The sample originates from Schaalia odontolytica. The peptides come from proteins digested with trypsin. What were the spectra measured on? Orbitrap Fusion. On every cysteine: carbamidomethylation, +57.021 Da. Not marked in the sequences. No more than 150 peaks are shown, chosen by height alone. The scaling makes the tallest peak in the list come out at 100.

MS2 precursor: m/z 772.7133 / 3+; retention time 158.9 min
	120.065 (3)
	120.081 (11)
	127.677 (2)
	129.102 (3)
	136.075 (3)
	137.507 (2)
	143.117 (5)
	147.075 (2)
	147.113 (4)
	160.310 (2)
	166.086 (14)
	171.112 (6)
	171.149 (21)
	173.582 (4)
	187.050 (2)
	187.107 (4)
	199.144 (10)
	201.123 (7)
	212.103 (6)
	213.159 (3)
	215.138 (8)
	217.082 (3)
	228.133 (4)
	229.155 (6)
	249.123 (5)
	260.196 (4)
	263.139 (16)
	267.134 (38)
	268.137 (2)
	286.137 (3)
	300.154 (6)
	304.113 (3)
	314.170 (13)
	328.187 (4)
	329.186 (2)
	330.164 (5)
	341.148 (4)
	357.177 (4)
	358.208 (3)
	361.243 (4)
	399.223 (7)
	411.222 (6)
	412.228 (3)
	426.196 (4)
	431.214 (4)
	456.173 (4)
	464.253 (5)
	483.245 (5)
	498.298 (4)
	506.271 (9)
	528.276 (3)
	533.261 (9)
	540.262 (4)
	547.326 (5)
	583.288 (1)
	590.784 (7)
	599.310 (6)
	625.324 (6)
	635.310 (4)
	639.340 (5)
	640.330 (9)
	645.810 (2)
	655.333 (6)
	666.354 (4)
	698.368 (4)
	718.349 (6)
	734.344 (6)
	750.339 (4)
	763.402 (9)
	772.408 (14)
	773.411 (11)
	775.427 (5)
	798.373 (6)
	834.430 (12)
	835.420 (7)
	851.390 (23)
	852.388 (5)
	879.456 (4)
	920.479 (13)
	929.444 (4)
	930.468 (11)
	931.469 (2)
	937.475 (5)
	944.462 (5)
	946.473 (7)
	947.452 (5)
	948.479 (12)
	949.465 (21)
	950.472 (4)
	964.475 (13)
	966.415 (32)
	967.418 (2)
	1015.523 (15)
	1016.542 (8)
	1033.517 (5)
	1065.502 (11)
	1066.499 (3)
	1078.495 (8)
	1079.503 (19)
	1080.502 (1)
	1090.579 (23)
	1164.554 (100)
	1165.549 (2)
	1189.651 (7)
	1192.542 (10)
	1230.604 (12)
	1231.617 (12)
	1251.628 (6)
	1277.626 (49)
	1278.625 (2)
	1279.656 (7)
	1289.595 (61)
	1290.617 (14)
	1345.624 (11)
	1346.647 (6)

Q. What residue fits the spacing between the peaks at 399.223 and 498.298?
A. A residue mass of 99.068, that of valine (V), matches the observed gap of 99.075.

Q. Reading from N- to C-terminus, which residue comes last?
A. Lysine (K).

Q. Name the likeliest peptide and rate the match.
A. AVLDVAESIEPNEDASEWTIK
Match probability: 99%

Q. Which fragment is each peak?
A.
* 129.102 = y1-H2O
* 143.117 = a2
* 147.113 = y1
* 171.112 = b2
* 260.196 = y2
* 361.243 = y3
* 399.223 = b4
* 498.298 = b5
* 547.326 = y4
* 698.368 = b7
* 763.402 = y6
* 834.430 = y7
* 949.465 = y8
* 950.472 = y8 13C
* 1078.495 = y9
* 1192.542 = y10
* 1289.595 = y11

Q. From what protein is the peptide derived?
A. ABC transporter substrate-binding protein (APY09_03500, A0A0V8RZI8), residues 78 to 98; number of other genes with the same peptide: 3.